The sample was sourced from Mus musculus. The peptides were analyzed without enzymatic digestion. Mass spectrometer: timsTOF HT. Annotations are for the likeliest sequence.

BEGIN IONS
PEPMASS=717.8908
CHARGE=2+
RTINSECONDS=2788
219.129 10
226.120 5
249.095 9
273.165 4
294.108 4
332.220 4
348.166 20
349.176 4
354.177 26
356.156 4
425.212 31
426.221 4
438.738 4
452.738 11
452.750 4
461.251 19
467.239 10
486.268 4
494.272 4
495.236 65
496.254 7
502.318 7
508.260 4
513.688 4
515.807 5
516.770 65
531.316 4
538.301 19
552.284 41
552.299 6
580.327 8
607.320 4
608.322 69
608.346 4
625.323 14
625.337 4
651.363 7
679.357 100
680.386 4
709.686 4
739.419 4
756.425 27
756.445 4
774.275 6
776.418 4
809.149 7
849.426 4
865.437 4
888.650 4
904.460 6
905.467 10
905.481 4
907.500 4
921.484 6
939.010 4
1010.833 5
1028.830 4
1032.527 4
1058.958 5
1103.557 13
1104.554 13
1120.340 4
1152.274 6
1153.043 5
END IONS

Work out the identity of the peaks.
* 332.220 = y(3) +LSL
* 531.316 = y(5) +QA
* 756.425 = y(7) +PQ
* 249.095 = b(2) +(-17.03)-QH
* 348.166 = b(3) +V
* 495.236 = b(4) +F
* 608.322 = b(5) +L
* 679.357 = b(6) +A
* 776.418 = b(7) +P
* 904.460 = b(8) +Q
* 452.738 = b(8) 2+
* 1032.527 = b(9) +Q
* 516.770 = b(9) 2+
* 1103.557 = b(10) +A
* 552.284 = b(10) 2+
* 508.260 = b(9)-NH3 2+
* 467.239 = a(4)
* 580.327 = a(5)
* 651.363 = a(6)
* 226.120 = int(PQ)
* 354.177 = int(PQQ)
* 425.212 = int(APQQ)
* 538.301 = int(PQQAL)
* 1104.554 = b(10) isotope

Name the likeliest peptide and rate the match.
(-17.03)-QHVFLAPQQALSL
Confidence: 99%

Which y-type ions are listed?
y3, y5 and y7.

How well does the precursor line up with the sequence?
The theoretical m/z is 717.8906, which gives an error of +0.2 ppm.

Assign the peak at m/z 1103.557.
m/z 1103.557: b(10), the first 10 residues (QHVFLAPQQA), charge 1+.